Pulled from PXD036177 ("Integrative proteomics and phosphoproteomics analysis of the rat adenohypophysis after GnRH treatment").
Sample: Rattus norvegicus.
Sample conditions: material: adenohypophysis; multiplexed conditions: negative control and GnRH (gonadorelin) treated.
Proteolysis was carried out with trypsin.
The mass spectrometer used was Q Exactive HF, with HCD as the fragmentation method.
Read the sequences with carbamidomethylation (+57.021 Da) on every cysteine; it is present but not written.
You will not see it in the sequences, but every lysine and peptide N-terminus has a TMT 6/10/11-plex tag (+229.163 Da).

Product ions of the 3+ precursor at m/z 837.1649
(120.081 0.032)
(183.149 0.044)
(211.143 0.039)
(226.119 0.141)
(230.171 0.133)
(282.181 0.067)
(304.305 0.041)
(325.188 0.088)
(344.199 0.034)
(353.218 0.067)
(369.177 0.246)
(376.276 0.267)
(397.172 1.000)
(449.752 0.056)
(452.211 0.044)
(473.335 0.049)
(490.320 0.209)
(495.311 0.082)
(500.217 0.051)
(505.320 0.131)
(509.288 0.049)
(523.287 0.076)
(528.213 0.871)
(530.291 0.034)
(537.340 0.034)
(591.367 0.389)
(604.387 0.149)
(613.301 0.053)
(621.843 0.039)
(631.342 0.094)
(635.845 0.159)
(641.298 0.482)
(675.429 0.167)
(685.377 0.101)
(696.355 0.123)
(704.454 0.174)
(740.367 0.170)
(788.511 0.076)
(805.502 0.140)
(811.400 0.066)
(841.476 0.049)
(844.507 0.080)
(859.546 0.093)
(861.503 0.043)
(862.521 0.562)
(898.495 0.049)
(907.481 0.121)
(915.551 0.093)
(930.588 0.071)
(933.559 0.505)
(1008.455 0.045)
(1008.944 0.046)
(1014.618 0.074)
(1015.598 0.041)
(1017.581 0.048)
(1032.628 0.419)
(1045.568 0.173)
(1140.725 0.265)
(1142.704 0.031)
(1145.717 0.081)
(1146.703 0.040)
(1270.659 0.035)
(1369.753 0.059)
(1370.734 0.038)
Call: YHTPIGFPQVPLAALAVEK
How sure: 90%
Precursor mass error: +8.7 ppm; Share of listed intensity explained: 27%; Bonds covered: 14 of 18; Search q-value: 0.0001; Source protein: Thioesterase superfamily member 7 (Them7, A0A0G2JYZ9); Taxon: Rattus norvegicus; Measured neutral mass: 2508.473 Da
Fragment annotation:
120.081 → Imm-F
230.171 → tag ion
282.181 → int. PLA
325.188 → int. PQV
353.218 → int. PLAA
376.276 → y1
449.752 → b6++
505.320 → y2
523.287 → b7++
530.291 → b2
537.340 → int. PLAALA
604.387 → y3
631.342 → b3
635.845 → b9++
675.429 → y4
685.377 → b10++
788.511 → y5
841.476 → b5
859.546 → y6
898.495 → b6
930.588 → y7
1045.568 → b7
1140.725 → y9
1270.659 → b9
1369.753 → b10